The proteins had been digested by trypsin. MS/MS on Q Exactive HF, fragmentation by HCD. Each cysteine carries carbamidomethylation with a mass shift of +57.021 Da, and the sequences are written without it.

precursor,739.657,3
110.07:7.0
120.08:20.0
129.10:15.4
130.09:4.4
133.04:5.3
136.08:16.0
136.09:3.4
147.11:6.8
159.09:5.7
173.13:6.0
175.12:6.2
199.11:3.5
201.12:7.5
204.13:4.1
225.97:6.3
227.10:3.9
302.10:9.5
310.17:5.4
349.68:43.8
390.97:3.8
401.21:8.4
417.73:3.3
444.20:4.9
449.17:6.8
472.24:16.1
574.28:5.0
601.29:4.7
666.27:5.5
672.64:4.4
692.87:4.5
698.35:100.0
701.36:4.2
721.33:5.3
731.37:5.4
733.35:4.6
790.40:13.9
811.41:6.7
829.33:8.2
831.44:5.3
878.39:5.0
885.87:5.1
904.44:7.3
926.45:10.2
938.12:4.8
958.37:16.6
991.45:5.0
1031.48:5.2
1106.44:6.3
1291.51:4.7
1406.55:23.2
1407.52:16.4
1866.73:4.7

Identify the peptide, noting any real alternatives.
{"KDDGSYYEFGEDIPEAPER": "secure, 99%"}

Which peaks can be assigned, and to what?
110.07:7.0 ?
120.08:20.0 immonium F
129.10:15.4 ?
130.09:4.4 ?
133.04:5.3 ?
136.08:16.0 immonium Y
136.09:3.4 ?
147.11:6.8 ?
159.09:5.7 ?
173.13:6.0 ?
175.12:6.2 y(1)
199.11:3.5 ?
201.12:7.5 ?
204.13:4.1 ?
225.97:6.3 ?
227.10:3.9 b(2)-NH3
302.10:9.5 int(GED)
310.17:5.4 ?
349.68:43.8 y(6)++
390.97:3.8 ?
401.21:8.4 y(3)
417.73:3.3 ?
444.20:4.9 ?
449.17:6.8 int(FGED)
472.24:16.1 y(4)
574.28:5.0 ?
601.29:4.7 y(5)
666.27:5.5 b(6)
672.64:4.4 ?
692.87:4.5 ?
698.35:100.0 y(6)
701.36:4.2 ?
721.33:5.3 ?
731.37:5.4 ?
733.35:4.6 ?
790.40:13.9 ?
811.41:6.7 ?
829.33:8.2 b(7)
831.44:5.3 ?
878.39:5.0 ?
885.87:5.1 ?
904.44:7.3 ?
926.45:10.2 y(8)
938.12:4.8 ?
958.37:16.6 b(8)
991.45:5.0 ?
1031.48:5.2 ?
1106.44:6.3 ?
1291.51:4.7 b(11)
1406.55:23.2 b(12)
1407.52:16.4 ?
1866.73:4.7 ?

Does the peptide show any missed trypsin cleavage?
1 missed, following K1.

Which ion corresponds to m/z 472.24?
m/z 472.24 is assigned as y(4), that is, the last 4 residues (APER), charge 1+.

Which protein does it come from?
Asparagine--tRNA ligase, cytoplasmic (NARS1, A0A8D3DN23), residues 454 to 472.

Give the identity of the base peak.
It is y(6) at m/z 698.35: the last 6 residues (PEAPER), charge 1+.